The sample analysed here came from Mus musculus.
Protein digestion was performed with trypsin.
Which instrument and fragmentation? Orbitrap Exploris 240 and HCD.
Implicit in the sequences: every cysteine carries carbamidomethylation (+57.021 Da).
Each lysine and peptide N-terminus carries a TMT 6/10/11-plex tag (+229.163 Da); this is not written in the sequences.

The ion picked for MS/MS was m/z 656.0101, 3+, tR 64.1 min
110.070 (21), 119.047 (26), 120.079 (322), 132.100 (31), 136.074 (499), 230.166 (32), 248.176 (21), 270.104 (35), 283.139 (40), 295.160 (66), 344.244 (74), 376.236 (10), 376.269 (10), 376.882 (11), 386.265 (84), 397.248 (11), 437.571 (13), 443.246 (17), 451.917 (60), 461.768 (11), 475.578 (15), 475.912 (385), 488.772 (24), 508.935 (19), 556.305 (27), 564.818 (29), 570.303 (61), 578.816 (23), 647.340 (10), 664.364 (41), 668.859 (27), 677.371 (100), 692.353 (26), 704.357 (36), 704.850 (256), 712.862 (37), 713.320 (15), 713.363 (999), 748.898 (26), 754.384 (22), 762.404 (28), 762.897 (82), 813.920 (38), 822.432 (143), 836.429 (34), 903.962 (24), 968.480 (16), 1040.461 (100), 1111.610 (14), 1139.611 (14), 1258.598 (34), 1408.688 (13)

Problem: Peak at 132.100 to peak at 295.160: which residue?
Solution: The difference is 163.060, which corresponds to tyrosine (Y), residue mass 163.063.

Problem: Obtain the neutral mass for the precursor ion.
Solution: 1965.008 Da, calculated as (m/z − 1.00728) × 3.

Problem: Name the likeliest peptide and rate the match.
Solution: RPPGREAYPGDVFYL (0.99)

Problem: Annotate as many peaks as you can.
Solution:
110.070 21 ?
119.047 26 ?
120.079 322 Imm-F
132.100 31 y1
136.074 499 Imm-Y
230.166 32 tag ion
248.176 21 ?
270.104 35 internal-PGD
283.139 40 ?
295.160 66 y2
344.244 74 ?
376.236 10 ?
376.269 10 ?
376.882 11 ?
386.265 84 b1
397.248 11 b5++
437.571 13 ?
443.246 17 ?
451.917 60 ?
461.768 11 b6++
475.578 15 ?
475.912 385 ?
488.772 24 b7-NH3++
508.935 19 ?
556.305 27 ?
564.818 29 ?
570.303 61 b8-NH3++
578.816 23 b8++
647.340 10 b10-NH3++
664.364 41 ?
668.859 27 ?
677.371 100 ?
692.353 26 ?
704.357 36 b11-H2O++
704.850 256 b11-NH3++
712.862 37 ?
713.320 15 ?
713.363 999 b11++
748.898 26 ?
754.384 22 b12-NH3++
762.404 28 ?
762.897 82 b12++
813.920 38 ?
822.432 143 ?
836.429 34 b13++
903.962 24 ?
968.480 16 ?
1040.461 100 ?
1111.610 14 ?
1139.611 14 ?
1258.598 34 ?
1408.688 13 b11-NH3

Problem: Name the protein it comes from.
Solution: ATP synthase F(1) complex subunit alpha, mitochondrial (Atp5f1a, Q03265), residues 330 to 344.

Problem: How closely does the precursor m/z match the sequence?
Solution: -11.5 ppm, based on a calculated m/z of 656.0177.

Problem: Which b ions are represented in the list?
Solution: b1, b5, b6, b8, b11, b12 and b13.

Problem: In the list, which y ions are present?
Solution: y1 and y2.